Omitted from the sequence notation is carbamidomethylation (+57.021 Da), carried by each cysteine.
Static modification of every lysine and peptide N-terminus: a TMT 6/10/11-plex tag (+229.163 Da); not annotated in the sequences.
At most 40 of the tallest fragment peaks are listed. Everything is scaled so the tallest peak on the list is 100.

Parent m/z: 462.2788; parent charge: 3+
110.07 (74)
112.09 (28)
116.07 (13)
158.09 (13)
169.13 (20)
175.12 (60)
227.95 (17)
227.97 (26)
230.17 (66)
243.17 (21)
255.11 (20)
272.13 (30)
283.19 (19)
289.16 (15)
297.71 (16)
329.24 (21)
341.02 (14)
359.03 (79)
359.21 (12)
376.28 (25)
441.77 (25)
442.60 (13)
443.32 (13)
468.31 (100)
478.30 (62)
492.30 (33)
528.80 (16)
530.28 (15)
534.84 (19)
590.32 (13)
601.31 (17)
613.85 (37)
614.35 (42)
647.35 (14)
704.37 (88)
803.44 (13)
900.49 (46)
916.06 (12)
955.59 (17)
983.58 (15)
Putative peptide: VRPVGGSTINR
How sure: 99%
Mods: only the fixed ones | Formula: C56[13C]4H106N19[15N]O17 | Precursor mass error: -0.3 ppm | Backbone bonds with an ion: 10 of 10 | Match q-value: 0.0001 | Neutral mass: 1383.815 Da | Order taken from the database: none
Peak identities: imm. R-NH3 112.09; y1-NH3 158.09; y1 175.12; cleaved tag 230.17; b2 2+ 243.17; y2-NH3 272.13; b3-NH3 2+ 283.19; y2 289.16; b1 329.24; b7 2+ 441.77; b2-NH3 468.31; b8 2+ 492.30; y10 2+ 528.80; y5 590.32; y6 647.35; y7 704.37; y8 803.44; y9 900.49; a8 955.59; b8 983.58

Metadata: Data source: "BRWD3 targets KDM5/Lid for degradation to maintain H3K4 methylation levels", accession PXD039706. The biological source of the sample is Drosophila melanogaster. The sample: material: embryos; time: 18-24 h after egg laying; extract: anti-HA immunoprecipitation; mixed conditions: BRWD3-HA IP and Oregon-R control IP, 3 replicates each. The proteins were cleaved with trypsin. The fragmentation method was HCD, and the measurements were made on Orbitrap Fusion.